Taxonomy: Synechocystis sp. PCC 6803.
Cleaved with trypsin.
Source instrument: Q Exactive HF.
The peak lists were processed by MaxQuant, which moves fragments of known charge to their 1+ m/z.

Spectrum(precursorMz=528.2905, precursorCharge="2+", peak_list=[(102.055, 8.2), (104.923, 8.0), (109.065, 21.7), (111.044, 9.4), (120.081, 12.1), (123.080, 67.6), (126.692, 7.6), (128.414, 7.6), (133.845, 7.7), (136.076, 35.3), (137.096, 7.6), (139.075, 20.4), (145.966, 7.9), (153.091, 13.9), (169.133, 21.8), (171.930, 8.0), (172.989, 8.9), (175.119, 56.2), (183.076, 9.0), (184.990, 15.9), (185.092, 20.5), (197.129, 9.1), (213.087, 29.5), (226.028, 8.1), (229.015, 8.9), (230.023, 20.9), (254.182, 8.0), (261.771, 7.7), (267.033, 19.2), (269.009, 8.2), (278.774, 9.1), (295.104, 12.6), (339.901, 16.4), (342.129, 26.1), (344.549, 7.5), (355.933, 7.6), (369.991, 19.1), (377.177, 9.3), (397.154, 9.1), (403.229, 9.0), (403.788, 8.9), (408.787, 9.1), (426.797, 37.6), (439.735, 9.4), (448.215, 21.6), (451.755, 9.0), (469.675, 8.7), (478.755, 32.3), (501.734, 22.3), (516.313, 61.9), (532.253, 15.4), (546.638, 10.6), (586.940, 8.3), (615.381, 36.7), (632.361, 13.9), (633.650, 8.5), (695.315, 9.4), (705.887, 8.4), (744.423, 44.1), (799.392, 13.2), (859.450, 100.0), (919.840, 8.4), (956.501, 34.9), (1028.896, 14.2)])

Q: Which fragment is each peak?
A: 175.119 = y1 +R, 403.229 = y3 +VE, 516.313 = y4 +I, 615.381 = y5 +V, 744.423 = y6 +E, 859.450 = y7 +D, 956.501 = y8 +P, 478.755 = y8 2+, 197.129 = b2 +VP, 169.133 = a2, 342.129 = internal-PDE, 102.055 = immonium E

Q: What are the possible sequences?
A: VPDEVIVER
Confidence: very strong